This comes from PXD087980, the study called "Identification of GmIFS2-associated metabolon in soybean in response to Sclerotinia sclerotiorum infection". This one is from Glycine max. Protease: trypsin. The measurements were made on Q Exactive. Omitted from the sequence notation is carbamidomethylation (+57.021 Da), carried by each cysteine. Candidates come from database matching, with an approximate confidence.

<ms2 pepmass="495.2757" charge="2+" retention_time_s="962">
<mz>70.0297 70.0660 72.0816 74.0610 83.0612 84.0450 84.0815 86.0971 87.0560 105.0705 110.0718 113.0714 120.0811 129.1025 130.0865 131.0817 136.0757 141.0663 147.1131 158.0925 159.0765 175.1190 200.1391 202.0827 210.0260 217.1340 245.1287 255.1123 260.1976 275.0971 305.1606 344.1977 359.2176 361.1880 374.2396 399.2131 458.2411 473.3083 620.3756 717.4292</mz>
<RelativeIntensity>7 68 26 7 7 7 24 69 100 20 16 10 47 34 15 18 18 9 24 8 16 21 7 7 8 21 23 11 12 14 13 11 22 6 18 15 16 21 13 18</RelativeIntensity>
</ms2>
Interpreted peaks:
147.11  y1 +K
260.20  y2 +L
374.24  y3 +N
473.31  y4 +V
620.38  y5 +F
717.43  y6 +P
359.22  y6++
159.08  b2 +AS
129.10  y1-H2O
130.09  y1-NH3
141.07  b2-H2O
255.11  b3-H2O
131.08  a2
202.08  internal SN
217.13  internal PF-CO
245.13  internal PF
344.20  internal PFV
361.19  internal FVN
458.24  internal NPFV
70.07  P immonium
72.08  V immonium
84.08  K-NH3 immonium
86.10  L/I immonium
87.06  N immonium
120.08  F immonium
Match: ASNPFVNLK
How sure: secure, 99%
Modified residues: none
Chemical formula: C45H72N12O13
Theoretical neutral mass: 988.5342 Da
Intensity explained: 78%
Bonds covered: 7 of 8
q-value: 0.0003